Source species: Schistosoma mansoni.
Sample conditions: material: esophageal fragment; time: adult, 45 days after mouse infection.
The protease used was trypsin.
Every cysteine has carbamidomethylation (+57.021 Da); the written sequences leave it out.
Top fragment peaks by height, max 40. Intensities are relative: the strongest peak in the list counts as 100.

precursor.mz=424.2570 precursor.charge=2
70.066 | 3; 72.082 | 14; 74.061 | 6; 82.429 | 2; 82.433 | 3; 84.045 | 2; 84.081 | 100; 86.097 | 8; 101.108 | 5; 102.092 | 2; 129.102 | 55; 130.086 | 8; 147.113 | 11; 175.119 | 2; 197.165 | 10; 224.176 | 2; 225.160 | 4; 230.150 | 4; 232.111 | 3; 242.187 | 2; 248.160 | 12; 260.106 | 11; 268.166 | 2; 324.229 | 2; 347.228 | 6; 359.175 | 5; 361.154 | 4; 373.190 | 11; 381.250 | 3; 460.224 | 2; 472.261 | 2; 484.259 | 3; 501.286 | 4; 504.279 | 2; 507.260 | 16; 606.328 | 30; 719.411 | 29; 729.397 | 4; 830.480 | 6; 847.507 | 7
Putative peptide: KLVCVTK
Certainty: very high
Modifications: only the fixed ones; Chemical formula: C37H70N10O10S; Theoretical neutral mass: 846.4997 Da; Matched intensity: 87%; Cleavages seen: 6 of 6; Precursor neutral mass: 846.499 Da; Residues whose order the peaks leave open: none
Matched peaks:
72.082: imm V
74.061: imm T
84.081: imm K-NH3
86.097: imm L/I
101.108: a1
129.102: y1-H2O
130.086: y1-NH3
147.113: y1
224.176: b2-H2O
225.160: b2-NH3
230.150: y2-H2O
242.187: b2
248.160: y2
324.229: b3-NH3
347.228: y3
359.175: internal VCV
361.154: internal CVT
373.190: internal LVC
460.224: internal VCVT
472.261: internal LVCV
484.259: b4-NH3
501.286: b4
507.260: y4
606.328: y5
719.411: y6
847.507: parent